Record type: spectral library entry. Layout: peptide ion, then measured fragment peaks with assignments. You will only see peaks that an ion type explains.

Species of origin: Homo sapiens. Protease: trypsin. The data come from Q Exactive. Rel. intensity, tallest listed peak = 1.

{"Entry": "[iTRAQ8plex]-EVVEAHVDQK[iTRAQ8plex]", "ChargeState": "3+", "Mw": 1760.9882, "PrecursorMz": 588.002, "ions": [[102.055,0.05,"imm(E)"],[110.072,1.00,"imm(H)"],[181.108,0.04,"internal AH-CO"],[209.104,0.06,"internal AH"],[209.139,0.06,"internal HV-CO"],[229.118,0.03,"internal VE"],[237.135,0.03,"internal HV"],[305.208,0.11,"intact tag"],[434.252,0.29,"b1"],[451.315,0.22,"y1"],[485.269,0.07,"b6 2+"],[505.326,0.05,"a2"],[533.320,0.24,"b2"],[562.349,0.07,"y2-NH3"],[579.375,0.07,"y2"],[592.313,0.03,"b8 2+"],[632.389,0.15,"b3"],[694.399,0.13,"y3"],[733.436,0.03,"a4"],[761.431,0.26,"b4"],[793.470,0.06,"y4"],[832.469,0.28,"b5"]]}
Confidence in the match: 0.99

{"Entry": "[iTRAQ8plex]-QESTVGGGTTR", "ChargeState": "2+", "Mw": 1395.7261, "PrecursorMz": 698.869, "ions": [[112.087,0.23,"imm(R-NH3)"],[158.093,0.24,"y1-NH3"],[175.119,1.00,"y1"],[259.140,0.30,"y2-NH3"],[305.211,0.41,"intact tag"],[405.277,0.87,"a1"],[433.267,0.86,"b1"],[491.260,0.21,"y5"],[531.253,0.21,"y6-NH3"],[548.279,0.70,"y6"],[562.311,0.23,"b2"],[647.348,0.40,"y7"],[689.862,0.23,"precursor-H2O 2+"],[690.360,0.34,"precursor-NH3 2+"],[732.381,0.26,"b4-H2O"],[748.399,0.35,"y8"],[835.428,0.74,"y9"],[849.453,0.21,"b5"],[946.456,0.24,"y10-H2O"],[964.469,0.88,"y10"]]}
Confidence in the match: 0.99